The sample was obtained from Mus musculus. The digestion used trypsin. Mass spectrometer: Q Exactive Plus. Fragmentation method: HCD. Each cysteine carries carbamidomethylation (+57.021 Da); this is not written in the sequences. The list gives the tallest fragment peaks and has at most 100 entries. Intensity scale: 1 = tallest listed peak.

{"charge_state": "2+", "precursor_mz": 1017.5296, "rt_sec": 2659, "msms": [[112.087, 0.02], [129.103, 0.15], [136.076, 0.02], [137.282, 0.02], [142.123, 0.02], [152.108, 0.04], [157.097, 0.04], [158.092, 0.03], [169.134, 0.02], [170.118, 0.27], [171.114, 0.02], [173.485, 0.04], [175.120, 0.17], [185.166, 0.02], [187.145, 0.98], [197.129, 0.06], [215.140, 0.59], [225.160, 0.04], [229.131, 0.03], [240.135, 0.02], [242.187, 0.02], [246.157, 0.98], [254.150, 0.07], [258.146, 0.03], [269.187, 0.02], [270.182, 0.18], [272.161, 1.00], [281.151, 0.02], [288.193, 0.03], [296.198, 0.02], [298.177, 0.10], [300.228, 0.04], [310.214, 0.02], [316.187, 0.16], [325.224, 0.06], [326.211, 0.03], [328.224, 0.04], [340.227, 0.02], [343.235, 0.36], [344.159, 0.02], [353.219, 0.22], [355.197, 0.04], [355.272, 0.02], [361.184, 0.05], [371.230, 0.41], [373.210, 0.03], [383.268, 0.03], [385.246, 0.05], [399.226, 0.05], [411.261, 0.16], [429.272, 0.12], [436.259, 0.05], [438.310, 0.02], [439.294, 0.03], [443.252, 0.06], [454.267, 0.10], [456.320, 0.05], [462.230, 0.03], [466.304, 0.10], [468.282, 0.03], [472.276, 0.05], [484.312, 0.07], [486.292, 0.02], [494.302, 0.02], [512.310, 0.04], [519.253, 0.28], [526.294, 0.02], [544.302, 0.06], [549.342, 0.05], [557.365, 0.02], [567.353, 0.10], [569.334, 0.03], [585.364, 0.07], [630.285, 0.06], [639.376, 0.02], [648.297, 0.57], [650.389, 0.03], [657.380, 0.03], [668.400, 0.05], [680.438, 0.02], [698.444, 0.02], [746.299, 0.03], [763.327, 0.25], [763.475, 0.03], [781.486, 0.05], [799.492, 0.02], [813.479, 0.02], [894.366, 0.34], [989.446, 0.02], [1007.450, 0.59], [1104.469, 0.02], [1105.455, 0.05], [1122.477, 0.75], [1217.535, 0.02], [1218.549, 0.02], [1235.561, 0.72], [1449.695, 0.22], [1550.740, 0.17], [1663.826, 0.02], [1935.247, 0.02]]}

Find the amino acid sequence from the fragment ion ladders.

Precursor (2+) at m/z 1017.5296: neutral mass 2033.045 Da.

y series, read from the C-terminus, beginning at water plus a proton (19.018):
y1 175.120: +156.102 = R
y2 246.157: +71.037 = A
y3 361.184: +115.027 = D
y4 462.230: +101.046 = T
y5 519.253: +57.023 = G
y6 648.297: +129.044 = E
y7 763.327: +115.030 = D
y8 894.366: +131.039 = M
y9 1007.450: +113.084 = L/I
y10 1122.477: +115.027 = D
y11 1235.561: +113.084 = L/I
y ion 1449.695: +214.134 = perhaps L/I + T (order unknown)
y ion 1550.740: +101.045 = T
y ion 1663.826: +113.086 = L/I
Final y -> MH+: 370.23 = a gap, not read here

b ladder, read from the N-terminal end, beginning with a proton (1.007):
b2 215.140: +214.133 = perhaps L/I + T (order unknown)
b3 272.161: +57.021 = G
b4 371.230: +99.069 = V
b5 484.312: +113.082 = L/I
b6 585.364: +101.052 = T
b ion 799.492: +214.128 = perhaps L/I + T (order unknown)

These steps get as far as [214.133 Da]GVLT[214.128 Da]LDLMDEGTDAR, leaving the gaps open. L is written for L/I.

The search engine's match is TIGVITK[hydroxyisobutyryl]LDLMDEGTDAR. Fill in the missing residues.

- TI: calculated 214.132, observed 214.133
- K[hydroxyisobutyryl]: calculated 214.132, observed 214.128
Total: 2033.035 Da calculated, 2033.045 Da from the precursor.

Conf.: 90%
Peak identities:
imm R-NH3 112.087
int GV-CO 129.103
int GV 157.097
y1-NH3 158.092
int IG 171.114
y1 175.120
a2 187.145
b2-H2O 197.129
b2 215.140
y2-NH3 229.131
y2 246.157
b3-H2O 254.150
int IGV 270.182
b3 272.161
int TK[hydroxyisobutyryl]-CO 288.193
int TK[hydroxyisobutyryl]-H2O 298.177
int K[hydroxyisobutyryl]L-CO 300.228
int TK[hydroxyisobutyryl] 316.187
int K[hydroxyisobutyryl]L 328.224
a4 343.235
y3-NH3 344.159
b4-H2O 353.219
y3 361.184
b4 371.230
int IGVI 383.268
int ITK[hydroxyisobutyryl]-H2O 411.261
int ITK[hydroxyisobutyryl] 429.272
int K[hydroxyisobutyryl]LD 443.252
a5 456.320
y4 462.230
b5-H2O 466.304
b5 484.312
y5 519.253
int TK[hydroxyisobutyryl]LD 544.302
a6 557.365
b6-H2O 567.353
b6 585.364
y6-H2O 630.285
y6 648.297
y7-NH3 746.299
y7 763.327
b7-H2O 781.486
b7 799.492
y8 894.366
y9-H2O 989.446
y9 1007.450
y10-H2O 1104.469
y10-NH3 1105.455
y10 1122.477
y11 1235.561
y12 1449.695
y13 1550.740
y14 1663.826